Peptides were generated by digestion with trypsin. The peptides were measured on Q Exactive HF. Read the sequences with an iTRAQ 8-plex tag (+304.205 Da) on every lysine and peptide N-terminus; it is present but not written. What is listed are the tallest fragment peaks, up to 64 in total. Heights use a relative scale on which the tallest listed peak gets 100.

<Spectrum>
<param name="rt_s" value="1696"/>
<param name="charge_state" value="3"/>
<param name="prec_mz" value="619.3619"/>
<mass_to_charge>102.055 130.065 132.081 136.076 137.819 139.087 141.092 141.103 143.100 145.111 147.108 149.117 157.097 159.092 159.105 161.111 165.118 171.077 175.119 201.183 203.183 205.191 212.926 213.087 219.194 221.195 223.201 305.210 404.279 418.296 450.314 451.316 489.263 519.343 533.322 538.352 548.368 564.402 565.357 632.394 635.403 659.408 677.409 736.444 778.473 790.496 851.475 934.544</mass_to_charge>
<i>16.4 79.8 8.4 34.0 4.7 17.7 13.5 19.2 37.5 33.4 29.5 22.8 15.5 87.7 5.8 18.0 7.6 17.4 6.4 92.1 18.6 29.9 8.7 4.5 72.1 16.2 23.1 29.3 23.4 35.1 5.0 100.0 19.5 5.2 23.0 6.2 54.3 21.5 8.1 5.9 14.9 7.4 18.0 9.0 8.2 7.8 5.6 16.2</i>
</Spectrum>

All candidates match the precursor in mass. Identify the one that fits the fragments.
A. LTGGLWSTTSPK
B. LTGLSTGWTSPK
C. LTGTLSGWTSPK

LTGTLSGWTSPK, candidate C. Matched b and y ions stand at 6 for A, 7 for B and 9 for C.

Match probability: 0.99
Peak identities:
159.092 → Imm-W
305.210 → cleaved tag
418.296 → b1
451.316 → y1
519.343 → b2
548.368 → y2
635.403 → y3
659.408 → b4-H2O
677.409 → b4
736.444 → y4
790.496 → b5
934.544 → b7